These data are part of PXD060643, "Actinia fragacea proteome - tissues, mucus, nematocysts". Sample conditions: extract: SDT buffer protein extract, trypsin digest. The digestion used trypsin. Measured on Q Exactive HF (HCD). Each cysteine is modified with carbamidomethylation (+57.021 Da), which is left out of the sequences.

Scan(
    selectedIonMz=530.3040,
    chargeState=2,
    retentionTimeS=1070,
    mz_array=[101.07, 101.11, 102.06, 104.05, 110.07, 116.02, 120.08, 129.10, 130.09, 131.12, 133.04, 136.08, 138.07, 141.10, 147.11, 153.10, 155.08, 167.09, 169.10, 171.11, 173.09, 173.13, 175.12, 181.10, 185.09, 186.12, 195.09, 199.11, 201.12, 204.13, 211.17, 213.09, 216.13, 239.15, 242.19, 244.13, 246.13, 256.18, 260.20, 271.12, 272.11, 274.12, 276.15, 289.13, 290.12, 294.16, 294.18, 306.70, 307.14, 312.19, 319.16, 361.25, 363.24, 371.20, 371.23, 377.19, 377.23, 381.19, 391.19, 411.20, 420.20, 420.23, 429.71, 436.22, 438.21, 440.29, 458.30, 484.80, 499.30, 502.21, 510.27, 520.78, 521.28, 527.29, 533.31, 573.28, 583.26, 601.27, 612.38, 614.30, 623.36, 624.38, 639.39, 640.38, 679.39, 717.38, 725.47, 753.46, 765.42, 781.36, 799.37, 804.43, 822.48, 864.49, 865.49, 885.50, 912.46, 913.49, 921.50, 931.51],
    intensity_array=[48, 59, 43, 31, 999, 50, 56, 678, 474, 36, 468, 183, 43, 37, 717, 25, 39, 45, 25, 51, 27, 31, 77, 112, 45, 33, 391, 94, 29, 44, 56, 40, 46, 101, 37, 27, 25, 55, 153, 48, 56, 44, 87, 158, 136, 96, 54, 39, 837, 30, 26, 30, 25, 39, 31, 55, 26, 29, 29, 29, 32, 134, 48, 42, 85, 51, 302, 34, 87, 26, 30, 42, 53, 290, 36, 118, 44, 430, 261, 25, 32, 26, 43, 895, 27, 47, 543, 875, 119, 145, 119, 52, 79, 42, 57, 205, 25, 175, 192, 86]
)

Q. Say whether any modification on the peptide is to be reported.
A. Negative.

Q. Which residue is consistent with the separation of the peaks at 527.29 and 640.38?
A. The match is leucine or isoleucine (L/I): gap 113.09, residue mass 113.08.

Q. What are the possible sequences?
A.
#1 VRDGVLLCK: 99%

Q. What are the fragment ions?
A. 101.11 Imm-K | 129.10 y1-H2O | 130.09 y1-NH3 | 133.04 Imm-C(cam) | 147.11 y1 | 239.15 b2-NH3 | 256.18 b2 | 289.13 y2-H2O | 290.12 y2-NH3 | 307.14 y2 | 371.20 b3 | 377.23 b7^2 | 411.20 b4-NH3 | 420.23 y3 | 499.30 a5 | 510.27 b5-NH3 | 527.29 b5 | 533.31 y4 | 612.38 a6 | 623.36 b6-NH3 | 640.38 b6 | 725.47 a7 | 753.46 b7 | 804.43 y7 | 885.50 a8 | 913.49 b8
Probably co-isolated: HGVSGYPTLK (2+), giving 195.09 b2 | 260.20 y2 | 294.16 b3 | 361.25 y3 | 381.19 b4 | 438.21 b5 | 458.30 y4 | 601.27 b6 | 765.42 y7 | 799.37 b8 | 864.49 y8 | 912.46 b9 | 921.50 y9